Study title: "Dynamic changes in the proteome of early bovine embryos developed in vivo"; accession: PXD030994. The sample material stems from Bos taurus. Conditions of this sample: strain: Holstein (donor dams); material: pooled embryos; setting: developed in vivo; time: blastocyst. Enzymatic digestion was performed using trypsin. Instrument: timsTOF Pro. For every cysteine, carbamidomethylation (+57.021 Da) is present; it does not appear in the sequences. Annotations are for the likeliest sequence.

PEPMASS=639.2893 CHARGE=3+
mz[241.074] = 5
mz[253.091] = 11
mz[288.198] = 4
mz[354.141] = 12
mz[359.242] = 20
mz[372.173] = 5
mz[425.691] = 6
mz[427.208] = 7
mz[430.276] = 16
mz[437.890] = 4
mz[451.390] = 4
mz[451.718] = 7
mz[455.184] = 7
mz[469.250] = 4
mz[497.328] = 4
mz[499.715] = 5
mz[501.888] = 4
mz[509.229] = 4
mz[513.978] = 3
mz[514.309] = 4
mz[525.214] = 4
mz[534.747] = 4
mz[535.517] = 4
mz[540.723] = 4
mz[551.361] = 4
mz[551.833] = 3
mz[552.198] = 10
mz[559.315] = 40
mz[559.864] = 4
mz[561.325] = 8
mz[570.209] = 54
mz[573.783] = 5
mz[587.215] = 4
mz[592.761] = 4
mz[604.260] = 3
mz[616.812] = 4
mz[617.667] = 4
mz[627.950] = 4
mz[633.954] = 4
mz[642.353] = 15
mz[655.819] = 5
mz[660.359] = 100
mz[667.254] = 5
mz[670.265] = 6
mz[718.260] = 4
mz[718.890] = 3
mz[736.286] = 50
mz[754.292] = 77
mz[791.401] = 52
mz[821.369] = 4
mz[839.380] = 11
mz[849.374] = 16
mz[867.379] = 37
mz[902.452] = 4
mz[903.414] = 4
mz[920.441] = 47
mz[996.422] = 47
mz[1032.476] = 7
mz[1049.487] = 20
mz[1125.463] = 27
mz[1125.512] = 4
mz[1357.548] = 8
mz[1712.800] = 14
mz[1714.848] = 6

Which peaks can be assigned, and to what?
- b2, 253.091
- y2, 288.198
- b3, 354.141
- y3, 359.242
- int. LEE, 372.173
- y4, 430.276
- y8-H2O^2+, 451.718
- b4, 455.184
- b5-H2O, 552.198
- y5, 559.315
- b5, 570.209
- y6-H2O, 642.353
- y6, 660.359
- b6, 667.254
- b12-H2O^2+, 670.265
- b7-H2O, 736.286
- b7, 754.292
- y7, 791.401
- a8, 839.380
- b8-H2O, 849.374
- b8, 867.379
- y8-NH3, 903.414
- y8, 920.441
- b9, 996.422
- y9, 1049.487
- b10, 1125.463
- b12, 1357.548

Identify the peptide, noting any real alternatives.
DHTTDPSLEEMTEAALR (confidence 99%)

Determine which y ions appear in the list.
y2, y3, y4, y5, y6, y7, y8 and y9.

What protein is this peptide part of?
alkaline phosphatase (LOC528262, F1MPH8), residues 297 to 313 (not unique: other genes encoding it, 1).

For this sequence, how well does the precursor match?
The error is -8.8 ppm relative to the theoretical m/z of 639.2949.